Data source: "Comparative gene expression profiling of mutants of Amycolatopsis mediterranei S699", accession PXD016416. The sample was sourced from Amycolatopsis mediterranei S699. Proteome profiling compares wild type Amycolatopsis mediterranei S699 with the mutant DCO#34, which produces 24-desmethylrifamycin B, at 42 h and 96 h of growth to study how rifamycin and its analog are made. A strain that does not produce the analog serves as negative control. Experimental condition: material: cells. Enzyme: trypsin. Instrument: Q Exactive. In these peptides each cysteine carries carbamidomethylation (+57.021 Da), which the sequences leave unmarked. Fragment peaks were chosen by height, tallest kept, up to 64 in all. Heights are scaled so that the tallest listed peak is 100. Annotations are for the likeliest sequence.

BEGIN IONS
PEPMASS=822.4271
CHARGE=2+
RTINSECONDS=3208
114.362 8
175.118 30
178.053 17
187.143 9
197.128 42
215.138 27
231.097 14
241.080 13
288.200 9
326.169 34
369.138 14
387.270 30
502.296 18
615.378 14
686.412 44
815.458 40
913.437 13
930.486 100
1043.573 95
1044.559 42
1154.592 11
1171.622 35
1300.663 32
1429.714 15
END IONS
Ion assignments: y1 at 175.12, y2 at 288.20, y3 at 387.27, y4 at 502.30, y5 at 615.38, y6 at 686.41, y7 at 815.46, y8 at 930.49, y9 at 1043.57, y10 at 1171.62, y11 at 1300.66, y12 at 1429.71, b2 at 215.14, y10-17 at 1154.59, b2-18 at 197.13, b3-18 at 326.17, a2 at 187.14, internal-TE at 231.10
Leading candidate: LTEEQLDEALDVLR
Match confidence: confident
PTMs: none; Monoisotopic mass: 1642.8414 Da; Error: -1.1 ppm; Share of listed intensity explained: 85%; Backbone bonds with an ion: 12 of 13; Source protein: Fumarate hydratase class II (fumC, A0A9R0P5K4); Neutral mass: 1642.840 Da; Stretches of unproven order: L1-T2